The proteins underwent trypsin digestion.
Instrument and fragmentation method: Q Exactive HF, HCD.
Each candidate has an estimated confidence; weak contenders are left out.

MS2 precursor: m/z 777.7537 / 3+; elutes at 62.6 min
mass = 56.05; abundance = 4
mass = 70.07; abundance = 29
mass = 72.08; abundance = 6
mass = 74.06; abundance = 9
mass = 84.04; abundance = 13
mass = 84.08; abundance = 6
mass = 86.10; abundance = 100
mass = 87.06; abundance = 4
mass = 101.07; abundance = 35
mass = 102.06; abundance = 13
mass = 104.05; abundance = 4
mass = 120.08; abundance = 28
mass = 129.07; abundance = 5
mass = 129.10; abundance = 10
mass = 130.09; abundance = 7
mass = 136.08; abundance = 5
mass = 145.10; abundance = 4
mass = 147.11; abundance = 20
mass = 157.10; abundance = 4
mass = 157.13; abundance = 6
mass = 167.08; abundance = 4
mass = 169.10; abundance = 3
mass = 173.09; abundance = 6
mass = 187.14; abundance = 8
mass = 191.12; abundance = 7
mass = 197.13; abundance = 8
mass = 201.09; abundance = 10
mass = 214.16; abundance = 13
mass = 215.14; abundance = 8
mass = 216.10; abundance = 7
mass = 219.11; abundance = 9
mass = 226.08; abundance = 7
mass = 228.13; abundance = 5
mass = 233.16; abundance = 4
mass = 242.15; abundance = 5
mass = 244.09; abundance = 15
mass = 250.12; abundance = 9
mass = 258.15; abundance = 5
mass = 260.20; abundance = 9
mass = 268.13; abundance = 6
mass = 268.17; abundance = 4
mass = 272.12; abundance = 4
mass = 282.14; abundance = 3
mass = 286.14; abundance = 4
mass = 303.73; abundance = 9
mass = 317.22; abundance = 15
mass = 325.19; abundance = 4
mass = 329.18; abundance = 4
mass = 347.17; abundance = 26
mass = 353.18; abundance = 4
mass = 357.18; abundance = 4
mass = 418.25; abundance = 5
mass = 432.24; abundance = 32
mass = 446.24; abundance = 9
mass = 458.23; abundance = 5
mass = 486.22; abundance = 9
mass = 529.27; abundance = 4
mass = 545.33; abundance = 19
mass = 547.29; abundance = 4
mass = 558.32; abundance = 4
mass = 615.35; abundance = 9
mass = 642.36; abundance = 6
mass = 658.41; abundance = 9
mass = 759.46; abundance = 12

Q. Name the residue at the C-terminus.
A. Lysine (K).

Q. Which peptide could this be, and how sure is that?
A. FAQVTINEPSTAEAITILN[+0.9840]GIK (secure, 99%)

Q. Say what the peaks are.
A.
70.07 imm(P)
72.08 imm(V)
74.06 y1++
84.04 imm(E-H2O)
84.08 imm(K-NH3)
86.10 imm(L/I)
87.06 imm(N)
101.07 imm(Q)
102.06 imm(E)
120.08 imm(F)
129.10 y1-H2O+
130.09 y1-NH3+
145.10 int. TA-CO
147.11 y1+
173.09 int. TA
187.14 int. TI-CO
191.12 a2+
197.13 int. TI-H2O
201.09 int. AE
215.14 int. TI
216.10 int. NE-CO
219.11 b2+
226.08 int. NE-H2O
228.13 int. QV
244.09 int. NE
260.20 y2+
268.13 int. PST-H2O
272.12 int. AEA
286.14 int. PST
317.22 y3+
329.18 int. QVT
347.17 b3+
357.18 int. INE
418.25 a4+
432.24 y4+
446.24 b4+
458.23 int. TINE
486.22 int. PSTAE
529.27 b5-H2O+
545.33 y5+
547.29 b5+
642.36 b6-H2O+
658.41 y6+
759.46 y7+

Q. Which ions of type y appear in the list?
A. y1, y2, y3, y4, y5, y6 and y7.

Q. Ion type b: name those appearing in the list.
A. b2, b3, b4 and b5.

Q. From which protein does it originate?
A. ATP-binding subunit ClpA (ClpA) (FTRO_0050940, A0A3F3H046), residues 338 to 359.

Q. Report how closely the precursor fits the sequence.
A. The computed m/z is 777.7529; the error is therefore +1.0 ppm.